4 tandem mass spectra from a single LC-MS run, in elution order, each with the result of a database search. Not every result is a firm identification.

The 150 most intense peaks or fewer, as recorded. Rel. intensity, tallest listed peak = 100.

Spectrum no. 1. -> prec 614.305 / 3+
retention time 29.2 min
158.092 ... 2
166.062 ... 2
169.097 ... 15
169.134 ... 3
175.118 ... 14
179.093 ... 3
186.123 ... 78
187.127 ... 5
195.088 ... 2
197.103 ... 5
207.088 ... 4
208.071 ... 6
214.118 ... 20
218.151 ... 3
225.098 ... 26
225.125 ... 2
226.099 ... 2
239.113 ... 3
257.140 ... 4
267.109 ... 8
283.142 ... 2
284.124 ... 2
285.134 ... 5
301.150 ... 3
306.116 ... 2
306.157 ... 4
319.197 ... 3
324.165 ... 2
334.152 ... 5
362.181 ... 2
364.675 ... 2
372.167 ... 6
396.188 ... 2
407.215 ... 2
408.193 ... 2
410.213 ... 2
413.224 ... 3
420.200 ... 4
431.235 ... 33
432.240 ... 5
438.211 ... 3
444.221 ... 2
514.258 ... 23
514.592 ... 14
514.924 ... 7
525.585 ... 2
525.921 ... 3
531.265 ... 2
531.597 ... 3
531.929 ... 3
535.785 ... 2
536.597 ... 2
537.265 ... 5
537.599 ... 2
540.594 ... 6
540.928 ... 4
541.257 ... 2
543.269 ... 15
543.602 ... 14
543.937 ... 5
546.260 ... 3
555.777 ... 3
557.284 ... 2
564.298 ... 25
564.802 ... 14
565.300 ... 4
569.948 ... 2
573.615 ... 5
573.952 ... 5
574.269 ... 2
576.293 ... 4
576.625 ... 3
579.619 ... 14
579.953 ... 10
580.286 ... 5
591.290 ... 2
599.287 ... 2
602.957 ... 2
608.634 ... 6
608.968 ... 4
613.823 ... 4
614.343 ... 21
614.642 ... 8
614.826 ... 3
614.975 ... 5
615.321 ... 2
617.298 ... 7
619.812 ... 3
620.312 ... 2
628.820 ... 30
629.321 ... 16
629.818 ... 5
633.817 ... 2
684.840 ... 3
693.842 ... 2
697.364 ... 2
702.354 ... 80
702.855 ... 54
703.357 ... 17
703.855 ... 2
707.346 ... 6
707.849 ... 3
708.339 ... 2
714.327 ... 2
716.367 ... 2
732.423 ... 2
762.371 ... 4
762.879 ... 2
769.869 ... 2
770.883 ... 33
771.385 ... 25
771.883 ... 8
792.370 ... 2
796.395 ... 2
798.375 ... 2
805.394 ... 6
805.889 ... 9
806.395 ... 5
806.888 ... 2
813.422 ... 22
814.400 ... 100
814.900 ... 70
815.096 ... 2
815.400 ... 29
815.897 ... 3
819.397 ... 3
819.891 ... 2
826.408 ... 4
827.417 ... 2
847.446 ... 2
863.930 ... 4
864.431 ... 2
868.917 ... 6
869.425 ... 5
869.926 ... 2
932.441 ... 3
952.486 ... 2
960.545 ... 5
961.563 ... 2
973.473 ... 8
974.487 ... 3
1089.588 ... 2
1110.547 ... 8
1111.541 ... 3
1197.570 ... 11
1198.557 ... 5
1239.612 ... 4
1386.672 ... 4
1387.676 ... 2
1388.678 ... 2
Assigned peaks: 175.118 (y1), 431.235 (y3), 546.260 (y4), 617.298 (y5), 716.367 (y6), 813.422 (y7), 407.215 (y7 2+), 535.785 (y9 2+), 564.298 (y10 2+), 628.820 (y11 2+), 702.354 (y12 2+), 770.883 (y13 2+), 514.258 (y13 3+), 814.400 (y14 2+), 543.269 (y14 3+), 863.930 (y15 2+), 576.293 (y15 3+), 214.118 (b2), 301.150 (b3), 438.211 (b4), 714.327 (b6), 769.869 (b14 2+), 158.092 (y1-NH3), 413.224 (y3-H2O), 599.287 (y5-H2O), 796.395 (y7-NH3), 952.486 (y8-NH3), 1239.612 (y11-NH3), 619.812 (y11-H2O 2+), 1386.672 (y12-NH3), 693.842 (y12-NH3 2+), 762.371 (y13-NH3 2+), 805.394 (y14-H2O 2+), 805.889 (y14-NH3 2+), 283.142 (b3-H2O), 284.124 (b3-NH3), 420.200 (b4-H2O), 186.123 (a2), 410.213 (a4), 608.634 (parent-NH3 3+), 197.103 (internal SH-CO), 207.088 (internal SH-H2O), 225.098 (internal SH), 257.140 (internal HF-CO), 285.134 (internal HF), 306.157 (internal VSH-H2O), 324.165 (internal VSH), 372.167 (internal SHF), 444.221 (internal EGTR), 187.127 (a2 isotope), 226.099 (internal SH isotope), 432.240 (y3 isotope), 514.592 (y13 3+ isotope), 514.924 (y13 3+ 2nd isotope), 543.602 (y14 3+ isotope), 543.937 (y14 3+ 2nd isotope), 564.802 (y10 2+ isotope), 565.300 (y10 2+ 2nd isotope), 576.625 (y15 3+ isotope), 608.968 (parent-NH3 3+ isotope), 620.312 (y11-H2O 2+ isotope), 629.321 (y11 2+ isotope), 629.818 (y11 2+ 2nd isotope), 702.855 (y12 2+ isotope), 703.357 (y12 2+ 2nd isotope), 703.855 (y12 2+ 3rd isotope), 762.879 (y13-NH3 2+ isotope), 771.385 (y13 2+ isotope), 771.883 (y13 2+ 2nd isotope), 806.395 (y14-NH3 2+ isotope), 814.900 (y14 2+ isotope), 815.400 (y14 2+ 2nd isotope), 815.897 (y14 2+ 3rd isotope), 864.431 (y15 2+ isotope), 1387.676 (y12-NH3 isotope), 1388.678 (y12-NH3 2nd isotope)
Matches:
* NVSHFEGTRPVADQQR, probability 99%
Calculated monoisotopic mass: 1839.8976 Da
Neutral mass: 1839.893 Da

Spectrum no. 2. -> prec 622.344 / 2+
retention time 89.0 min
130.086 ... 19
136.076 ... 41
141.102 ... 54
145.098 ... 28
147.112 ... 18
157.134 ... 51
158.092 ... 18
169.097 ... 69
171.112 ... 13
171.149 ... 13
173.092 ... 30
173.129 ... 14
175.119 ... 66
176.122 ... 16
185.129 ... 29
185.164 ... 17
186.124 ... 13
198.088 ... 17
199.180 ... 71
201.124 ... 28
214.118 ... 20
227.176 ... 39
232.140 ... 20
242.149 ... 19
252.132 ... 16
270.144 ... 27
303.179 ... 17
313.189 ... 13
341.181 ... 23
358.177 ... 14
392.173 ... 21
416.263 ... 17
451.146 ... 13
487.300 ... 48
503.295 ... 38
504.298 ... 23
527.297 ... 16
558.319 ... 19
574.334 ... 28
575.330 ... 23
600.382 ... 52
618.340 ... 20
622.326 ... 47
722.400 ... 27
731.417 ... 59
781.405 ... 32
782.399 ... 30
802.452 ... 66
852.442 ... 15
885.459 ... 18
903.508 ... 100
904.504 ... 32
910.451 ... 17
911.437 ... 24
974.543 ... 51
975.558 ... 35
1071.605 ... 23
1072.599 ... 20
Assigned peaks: 175.119 (y1), 232.140 (y2), 303.179 (y3), 416.263 (y4), 487.300 (y5), 600.382 (y6), 731.417 (y7), 802.452 (y8), 903.508 (y9), 974.543 (y10), 1071.605 (y11), 173.092 (b2), 270.144 (b3), 341.181 (b4), 158.092 (y1-NH3), 527.297 (y11-H2O 2+), 252.132 (b3-H2O), 145.098 (a2), 242.149 (a3), 313.189 (a4), 141.102 (internal AP-CO), 157.134 (internal LA-CO), 169.097 (internal AP), 185.129 (internal LA), 176.122 (y1 isotope), 904.504 (y9 isotope), 1072.599 (y11 isotope)
Matches:
* TAPATAMLALAGR, probability 99%
Calculated monoisotopic mass: 1242.6754 Da
Neutral mass: 1242.673 Da

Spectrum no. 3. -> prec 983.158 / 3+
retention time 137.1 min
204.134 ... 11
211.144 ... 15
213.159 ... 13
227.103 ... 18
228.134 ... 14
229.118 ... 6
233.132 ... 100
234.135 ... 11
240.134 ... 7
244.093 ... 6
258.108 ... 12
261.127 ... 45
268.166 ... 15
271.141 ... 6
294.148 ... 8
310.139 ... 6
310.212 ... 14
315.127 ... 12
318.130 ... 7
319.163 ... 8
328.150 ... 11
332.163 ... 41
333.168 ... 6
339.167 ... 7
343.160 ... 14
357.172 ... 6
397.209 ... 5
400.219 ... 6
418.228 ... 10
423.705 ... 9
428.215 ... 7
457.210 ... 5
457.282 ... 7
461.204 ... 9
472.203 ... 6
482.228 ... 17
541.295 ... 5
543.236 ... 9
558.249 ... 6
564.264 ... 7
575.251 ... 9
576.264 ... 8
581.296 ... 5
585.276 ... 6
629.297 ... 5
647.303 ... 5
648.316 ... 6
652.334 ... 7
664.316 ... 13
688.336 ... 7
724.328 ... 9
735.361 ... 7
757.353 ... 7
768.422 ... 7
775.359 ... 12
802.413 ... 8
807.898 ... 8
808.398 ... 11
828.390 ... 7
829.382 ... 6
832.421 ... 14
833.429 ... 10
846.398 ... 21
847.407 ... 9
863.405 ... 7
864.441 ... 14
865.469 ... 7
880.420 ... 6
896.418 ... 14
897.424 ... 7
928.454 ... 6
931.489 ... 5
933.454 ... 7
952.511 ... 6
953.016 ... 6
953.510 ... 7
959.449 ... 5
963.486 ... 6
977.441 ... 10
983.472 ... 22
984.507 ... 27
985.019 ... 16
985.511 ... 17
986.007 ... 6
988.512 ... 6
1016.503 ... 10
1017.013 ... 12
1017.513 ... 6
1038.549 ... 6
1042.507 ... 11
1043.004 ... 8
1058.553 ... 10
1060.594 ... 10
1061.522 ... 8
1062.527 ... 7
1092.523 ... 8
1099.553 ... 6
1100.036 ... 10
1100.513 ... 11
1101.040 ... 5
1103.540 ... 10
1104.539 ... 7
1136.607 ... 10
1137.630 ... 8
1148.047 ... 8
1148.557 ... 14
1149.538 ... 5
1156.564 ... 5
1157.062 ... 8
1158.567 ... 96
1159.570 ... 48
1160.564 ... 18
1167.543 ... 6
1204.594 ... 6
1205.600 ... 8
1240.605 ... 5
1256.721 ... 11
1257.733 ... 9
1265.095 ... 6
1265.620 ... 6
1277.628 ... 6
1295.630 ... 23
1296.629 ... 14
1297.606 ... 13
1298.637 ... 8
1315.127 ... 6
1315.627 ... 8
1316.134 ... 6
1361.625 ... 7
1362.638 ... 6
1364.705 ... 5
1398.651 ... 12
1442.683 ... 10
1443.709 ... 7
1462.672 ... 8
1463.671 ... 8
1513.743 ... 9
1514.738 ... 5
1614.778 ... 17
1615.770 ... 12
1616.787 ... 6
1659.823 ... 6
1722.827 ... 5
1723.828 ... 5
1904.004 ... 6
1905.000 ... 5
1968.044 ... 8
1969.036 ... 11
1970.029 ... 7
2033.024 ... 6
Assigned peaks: none
Matches: unidentified
Neutral mass: 2946.452 Da

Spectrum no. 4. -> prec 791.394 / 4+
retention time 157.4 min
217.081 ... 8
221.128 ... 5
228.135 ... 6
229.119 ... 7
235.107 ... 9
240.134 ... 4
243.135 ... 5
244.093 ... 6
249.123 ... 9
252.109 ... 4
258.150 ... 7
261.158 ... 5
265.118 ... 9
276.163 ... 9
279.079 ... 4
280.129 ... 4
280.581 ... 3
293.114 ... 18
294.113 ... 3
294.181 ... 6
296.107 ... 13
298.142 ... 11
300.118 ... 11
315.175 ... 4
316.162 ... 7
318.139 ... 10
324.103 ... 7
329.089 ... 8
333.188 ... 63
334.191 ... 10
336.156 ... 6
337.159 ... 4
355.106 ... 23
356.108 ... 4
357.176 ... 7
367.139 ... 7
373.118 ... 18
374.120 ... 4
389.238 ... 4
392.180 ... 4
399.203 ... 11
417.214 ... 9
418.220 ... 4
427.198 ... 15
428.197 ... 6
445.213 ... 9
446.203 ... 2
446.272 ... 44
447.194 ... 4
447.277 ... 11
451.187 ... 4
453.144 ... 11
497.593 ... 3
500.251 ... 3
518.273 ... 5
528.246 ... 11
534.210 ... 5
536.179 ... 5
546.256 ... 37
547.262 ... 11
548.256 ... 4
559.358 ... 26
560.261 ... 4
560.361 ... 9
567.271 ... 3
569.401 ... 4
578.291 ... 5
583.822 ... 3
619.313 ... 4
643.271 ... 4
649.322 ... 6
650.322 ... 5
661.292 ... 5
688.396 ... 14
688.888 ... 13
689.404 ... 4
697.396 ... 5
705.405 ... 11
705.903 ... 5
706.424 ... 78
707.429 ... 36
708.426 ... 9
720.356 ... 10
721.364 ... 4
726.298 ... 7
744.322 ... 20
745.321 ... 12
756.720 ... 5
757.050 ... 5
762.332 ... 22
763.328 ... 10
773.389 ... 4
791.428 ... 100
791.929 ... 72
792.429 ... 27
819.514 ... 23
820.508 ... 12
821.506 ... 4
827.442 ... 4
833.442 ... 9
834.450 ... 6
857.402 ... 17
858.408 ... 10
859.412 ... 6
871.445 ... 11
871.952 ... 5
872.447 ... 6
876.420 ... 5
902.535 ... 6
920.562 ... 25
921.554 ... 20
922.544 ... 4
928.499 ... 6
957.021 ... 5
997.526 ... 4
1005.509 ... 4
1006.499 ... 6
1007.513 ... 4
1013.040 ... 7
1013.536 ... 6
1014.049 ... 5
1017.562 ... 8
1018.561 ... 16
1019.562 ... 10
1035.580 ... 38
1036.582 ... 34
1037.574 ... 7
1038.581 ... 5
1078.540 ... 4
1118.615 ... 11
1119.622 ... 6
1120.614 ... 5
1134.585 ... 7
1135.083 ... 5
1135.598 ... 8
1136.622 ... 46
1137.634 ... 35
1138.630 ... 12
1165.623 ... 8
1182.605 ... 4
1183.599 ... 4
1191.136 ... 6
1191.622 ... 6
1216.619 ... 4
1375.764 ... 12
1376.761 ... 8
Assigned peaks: 389.238 (y3), 518.273 (y4), 649.322 (y5), 720.356 (y6), 833.442 (y7), 1018.561 (y8), 1165.623 (y9), 1375.764 (y11), 688.396 (y11 2+), 497.593 (y12 3+), 871.445 (y14 2+), 1013.040 (y17 2+), 1134.585 (y19 2+), 756.720 (y19 3+), 1191.136 (y20 2+), 827.442 (y21 3+), 316.162 (y5-H2O 2+), 1182.605 (y20-NH3 2+), 373.118 (b3-H2O), 536.179 (b4-H2O), 374.120 (b3-H2O isotope), 650.322 (y5 isotope), 721.364 (y6 isotope), 757.050 (y19 3+ isotope), 834.450 (y7 isotope), 871.952 (y14 2+ isotope), 872.447 (y14 2+ 2nd isotope), 1013.536 (y17 2+ isotope), 1019.562 (y8 isotope), 1135.083 (y19 2+ isotope), 1376.761 (y11 isotope)
Matches:
* ETC(+57.02)YEVLNELGLHNDPLFK(+57.02)LAMELEK, probability 40%
Neutral mass: 3161.547 Da

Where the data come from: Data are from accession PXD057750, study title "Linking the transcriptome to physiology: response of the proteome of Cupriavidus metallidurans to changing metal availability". organism=Cupriavidus metallidurans CH34. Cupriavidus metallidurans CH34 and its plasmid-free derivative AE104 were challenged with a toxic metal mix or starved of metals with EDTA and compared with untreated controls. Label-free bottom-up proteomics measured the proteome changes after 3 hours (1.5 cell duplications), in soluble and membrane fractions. Proteins were proteolysed with trypsin. Data were collected with HCD fragmentation on Orbitrap Exploris 480.